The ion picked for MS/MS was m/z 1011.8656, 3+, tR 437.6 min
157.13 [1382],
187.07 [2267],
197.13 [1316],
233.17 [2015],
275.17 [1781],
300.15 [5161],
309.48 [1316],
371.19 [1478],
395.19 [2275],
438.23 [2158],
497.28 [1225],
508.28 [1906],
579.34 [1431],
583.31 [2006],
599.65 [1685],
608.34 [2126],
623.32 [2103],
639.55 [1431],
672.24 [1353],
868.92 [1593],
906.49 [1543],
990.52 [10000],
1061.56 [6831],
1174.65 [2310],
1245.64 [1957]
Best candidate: FIAGDEISIADLMAIGELIAPDGIGIYAGK
Assignment confidence: 0.60
Observed mass: 3032.575 Da
Labelled peaks: [(275.17, "y3+"), (438.23, "y4+"), (608.34, "y6+"), (990.52, "y10+"), (1061.56, "y11+"), (1174.65, "y12+"), (1245.64, "b12+"), (233.17, "a2+"), (187.07, "int. AD"), (300.15, "int. IAD"), (371.19, "int. AIGE")]

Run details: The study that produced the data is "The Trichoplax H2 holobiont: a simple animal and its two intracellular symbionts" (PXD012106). Organism(s): Trichoplax sp. H2. Experimental condition: material: whole animals. Proteins were digested with trypsin. Peptides were fragmented with HCD and the spectra were recorded on Q Exactive.